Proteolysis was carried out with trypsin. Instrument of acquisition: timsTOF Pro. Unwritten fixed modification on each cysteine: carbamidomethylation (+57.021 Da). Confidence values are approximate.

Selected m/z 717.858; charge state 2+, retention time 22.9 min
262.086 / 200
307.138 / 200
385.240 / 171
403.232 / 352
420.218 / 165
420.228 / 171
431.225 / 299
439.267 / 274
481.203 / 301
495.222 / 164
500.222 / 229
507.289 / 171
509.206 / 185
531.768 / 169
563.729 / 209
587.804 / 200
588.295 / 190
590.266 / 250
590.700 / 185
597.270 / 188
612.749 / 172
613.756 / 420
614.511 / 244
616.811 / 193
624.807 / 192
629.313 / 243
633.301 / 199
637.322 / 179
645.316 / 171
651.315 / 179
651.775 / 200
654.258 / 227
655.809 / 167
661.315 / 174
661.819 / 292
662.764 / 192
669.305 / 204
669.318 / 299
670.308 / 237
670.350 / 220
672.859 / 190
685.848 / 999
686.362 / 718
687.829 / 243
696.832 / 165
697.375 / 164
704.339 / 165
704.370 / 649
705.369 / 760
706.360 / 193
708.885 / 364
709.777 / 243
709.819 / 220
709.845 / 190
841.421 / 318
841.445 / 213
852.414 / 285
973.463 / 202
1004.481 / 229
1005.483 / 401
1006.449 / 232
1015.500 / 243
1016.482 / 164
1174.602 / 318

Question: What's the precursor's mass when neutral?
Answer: Evaluating 2 × (m/z − 1.00728) gives 1433.701 Da.

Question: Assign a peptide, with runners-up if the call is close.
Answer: LM[Oxidation]GLYHGQVLCK
How sure: confident

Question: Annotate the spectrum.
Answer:
- 704.370: y6
- 403.232: a4
- 1174.602: y10
- 431.225: b4
- 1015.500: b9
- 1004.481: y8
- 841.445: y7
- 307.138: y2
- 587.804: y10^2
- 661.315: y11^2
- 420.228: y3

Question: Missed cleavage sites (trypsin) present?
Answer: Missed cleavages: none.